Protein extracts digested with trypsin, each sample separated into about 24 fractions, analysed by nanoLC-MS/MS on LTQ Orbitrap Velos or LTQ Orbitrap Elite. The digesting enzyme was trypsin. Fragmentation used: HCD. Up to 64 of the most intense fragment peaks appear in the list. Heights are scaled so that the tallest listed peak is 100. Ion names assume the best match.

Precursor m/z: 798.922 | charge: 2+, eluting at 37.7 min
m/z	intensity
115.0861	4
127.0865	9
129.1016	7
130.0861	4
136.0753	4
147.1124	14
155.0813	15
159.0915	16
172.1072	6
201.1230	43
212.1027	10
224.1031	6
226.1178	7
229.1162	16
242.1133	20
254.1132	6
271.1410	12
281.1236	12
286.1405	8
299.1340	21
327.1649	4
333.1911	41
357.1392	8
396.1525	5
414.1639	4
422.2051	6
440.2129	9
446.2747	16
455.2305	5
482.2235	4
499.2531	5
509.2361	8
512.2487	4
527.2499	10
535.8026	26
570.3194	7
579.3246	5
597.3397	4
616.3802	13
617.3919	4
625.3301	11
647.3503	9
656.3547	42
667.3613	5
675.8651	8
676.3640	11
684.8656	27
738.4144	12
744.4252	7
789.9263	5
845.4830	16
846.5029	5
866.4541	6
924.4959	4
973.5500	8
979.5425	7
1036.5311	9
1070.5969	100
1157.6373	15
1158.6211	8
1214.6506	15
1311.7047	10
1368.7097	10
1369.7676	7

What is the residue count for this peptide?
It contains 15 residues.

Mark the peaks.
1070.5969 is y9, 201.1230 is a2, 656.3547 is y12++, 333.1911 is y2, 684.8656 is y13++, 535.8026 is y9++, 299.1340 is internal-GPGS, 242.1133 is internal-PGS, 229.1162 is b2, 446.2747 is y3, 159.0915 is imm W, 845.4830 is y7, 155.0813 is internal-GP, 1214.6506 is y11, 1157.6373 is y10, 147.1124 is y1, 616.3802 is y5, 625.3301 is internal-PQTQGI, 676.3640 is y13-H2O++ isotope, 527.2499 is b6, 212.1027 is internal-GPG, 1311.7047 is y12, 127.0865 is internal-GP-CO, 647.3503 is y12-H2O++, 440.2129 is b5, 675.8651 is y13-H2O++, 286.1405 is b3, 973.5500 is y8, 509.2361 is b6-H2O, 226.1178 is internal-PQ, 129.1016 is y1-H2O, 224.1031 is internal-PGS-H2O, 422.2051 is b5-H2O, 499.2531 is a6, 130.0861 is y1-NH3, 327.1649 is internal-PQT, 512.2487 is internal-PQTQG

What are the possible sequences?
DLGPGSPQTQGIIWK (99%)

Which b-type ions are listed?
b2, b3, b5 and b6.

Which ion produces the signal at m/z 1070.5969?
The ion observed at m/z 1070.5969 is y9. It represents the last 9 residues (PQTQGIIWK), charge 1+.

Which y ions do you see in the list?
y1, y2, y3, y5, y7, y8, y9, y10, y11, y12 and y13.

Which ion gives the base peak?
The annotation at m/z 1070.5969 is y9, which stands for the last 9 residues (PQTQGIIWK), charge 1+.